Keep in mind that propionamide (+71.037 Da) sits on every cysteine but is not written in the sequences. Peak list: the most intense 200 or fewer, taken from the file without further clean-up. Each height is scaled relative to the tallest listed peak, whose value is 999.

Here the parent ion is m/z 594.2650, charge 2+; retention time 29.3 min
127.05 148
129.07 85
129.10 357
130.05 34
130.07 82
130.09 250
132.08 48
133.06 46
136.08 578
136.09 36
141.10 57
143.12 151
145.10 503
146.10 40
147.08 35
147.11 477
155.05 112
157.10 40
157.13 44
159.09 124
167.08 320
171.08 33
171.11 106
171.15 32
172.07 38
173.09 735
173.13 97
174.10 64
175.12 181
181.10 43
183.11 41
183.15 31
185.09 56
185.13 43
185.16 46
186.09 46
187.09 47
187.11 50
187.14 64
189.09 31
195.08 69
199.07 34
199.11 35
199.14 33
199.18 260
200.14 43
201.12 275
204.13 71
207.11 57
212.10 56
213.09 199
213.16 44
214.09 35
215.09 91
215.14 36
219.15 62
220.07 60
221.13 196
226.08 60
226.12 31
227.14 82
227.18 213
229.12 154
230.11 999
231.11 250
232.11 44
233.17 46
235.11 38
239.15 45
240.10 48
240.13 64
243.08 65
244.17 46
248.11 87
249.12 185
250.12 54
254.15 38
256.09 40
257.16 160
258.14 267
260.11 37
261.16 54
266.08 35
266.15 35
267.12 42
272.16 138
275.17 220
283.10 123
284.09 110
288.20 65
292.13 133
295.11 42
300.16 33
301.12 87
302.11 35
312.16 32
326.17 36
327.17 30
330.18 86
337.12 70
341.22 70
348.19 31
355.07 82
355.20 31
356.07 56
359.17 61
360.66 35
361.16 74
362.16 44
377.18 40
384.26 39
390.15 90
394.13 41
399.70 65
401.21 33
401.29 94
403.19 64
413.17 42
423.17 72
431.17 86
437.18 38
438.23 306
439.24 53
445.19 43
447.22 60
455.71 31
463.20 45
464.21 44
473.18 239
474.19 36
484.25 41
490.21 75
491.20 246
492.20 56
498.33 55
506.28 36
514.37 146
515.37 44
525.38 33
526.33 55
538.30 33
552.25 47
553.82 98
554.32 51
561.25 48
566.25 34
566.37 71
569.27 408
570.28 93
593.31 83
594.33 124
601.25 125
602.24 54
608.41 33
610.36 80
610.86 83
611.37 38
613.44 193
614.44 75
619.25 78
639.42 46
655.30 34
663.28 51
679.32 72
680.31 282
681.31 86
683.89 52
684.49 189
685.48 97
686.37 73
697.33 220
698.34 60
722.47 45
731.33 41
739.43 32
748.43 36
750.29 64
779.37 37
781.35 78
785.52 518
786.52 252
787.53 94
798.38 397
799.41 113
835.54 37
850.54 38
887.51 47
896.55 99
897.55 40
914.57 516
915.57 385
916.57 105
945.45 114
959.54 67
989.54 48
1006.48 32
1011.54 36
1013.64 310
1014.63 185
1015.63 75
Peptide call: [-17.0265]-QMFTQMYQK (0.99)
Mods: cyclisation to pyroglutamate on the N-terminus | Formula: C53H78N12O15S2 | Precursor neutral mass: 1186.515 Da | Order taken from the database: Q1-M2
Peak assignments: 136.08 = imm Y, 147.11 = y1, 569.27 = y4, 798.38 = y6, 129.10 = y1-H2O, 438.23 = y3, 680.31 = y5-NH3, 258.14 = y2-NH3, 130.09 = y1-NH3, 491.20 = b4, 473.18 = b4-H2O, 275.17 = y2, 697.33 = y5, 257.16 = y2-H2O, 601.25 = b5-H2O, 945.45 = y7, 570.28 = y4 M+1, 215.09 = a2, 390.15 = b3, 681.31 = y5-NH3 M+1, 619.25 = b5, 781.35 = y6-NH3, 361.16 = int TQM, 423.17 = int QMY, 399.70 = y6(2+), 243.08 = b2, 750.29 = b6, 359.17 = int FTQ-H2O, 698.34 = y5 M+1, 492.20 = b4 M+1, 439.24 = y3 M+1, 552.25 = y4-NH3, 463.20 = a4, 377.18 = int FTQ, 474.19 = b4-H2O M+1
Apparently also in the isolation window: TAVETAVLLLR (2+), giving 173.09 = b2, 175.12 = y1, 272.16 = b3, 288.20 = y2, 401.21 = b4, 401.29 = y3, 514.37 = y4, 613.44 = y5, 785.52 = y7, 914.57 = y8, 1013.64 = y9

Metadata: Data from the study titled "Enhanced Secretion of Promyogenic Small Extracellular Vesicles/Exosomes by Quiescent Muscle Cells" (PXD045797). The sample under study is from Mus musculus. Recorded for this sample: strain: C2C12A2 myoblast subclone; material: small extracellular vesicles (exosomes) from culture supernatant; extract: ultracentrifugation exosome pellet, SDS-PAGE in-gel trypsin digest. The proteins underwent trypsin digestion. Acquired on Orbitrap Exploris 240 with HCD.